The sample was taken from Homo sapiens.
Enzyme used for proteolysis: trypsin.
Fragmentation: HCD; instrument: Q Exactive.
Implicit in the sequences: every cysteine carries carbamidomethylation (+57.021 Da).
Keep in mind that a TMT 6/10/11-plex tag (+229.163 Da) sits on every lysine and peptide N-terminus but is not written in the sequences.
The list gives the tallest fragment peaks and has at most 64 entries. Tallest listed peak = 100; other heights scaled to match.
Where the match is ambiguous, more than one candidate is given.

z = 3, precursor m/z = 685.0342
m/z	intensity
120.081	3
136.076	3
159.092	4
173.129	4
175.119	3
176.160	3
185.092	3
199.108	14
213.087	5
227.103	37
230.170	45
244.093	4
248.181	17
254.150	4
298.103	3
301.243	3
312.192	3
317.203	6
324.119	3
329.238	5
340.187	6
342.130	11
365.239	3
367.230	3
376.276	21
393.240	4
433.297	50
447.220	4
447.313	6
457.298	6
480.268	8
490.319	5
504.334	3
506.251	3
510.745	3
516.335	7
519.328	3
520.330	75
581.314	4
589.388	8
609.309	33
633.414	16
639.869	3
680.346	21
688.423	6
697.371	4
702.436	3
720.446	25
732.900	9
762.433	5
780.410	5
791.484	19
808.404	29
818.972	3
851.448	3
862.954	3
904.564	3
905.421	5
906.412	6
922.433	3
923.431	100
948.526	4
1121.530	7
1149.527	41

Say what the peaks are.
136.076 -> imm(Y); 185.092 -> internal DP-CO; 199.108 -> internal PE-CO; 213.087 -> internal DP; 227.103 -> internal PE; 230.170 -> whole tag; 244.093 -> internal QD; 317.203 -> b1; 324.119 -> internal DPE-H2O; 340.187 -> internal PEI; 342.130 -> internal DPE; 376.276 -> y1; 433.297 -> y2; 480.268 -> b2; 520.330 -> y3; 581.314 -> a3; 609.309 -> b3; 633.414 -> y4; 680.346 -> b4; 702.436 -> y5-H2O; 720.446 -> y5; 780.410 -> a5; 791.484 -> y6; 808.404 -> b5; 904.564 -> y7; 905.421 -> b6-H2O; 906.412 -> b6-NH3; 923.431 -> b6; 1121.530 -> a8; 1149.527 -> b8

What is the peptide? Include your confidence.
SYEAQDPEIASLSGK (99%)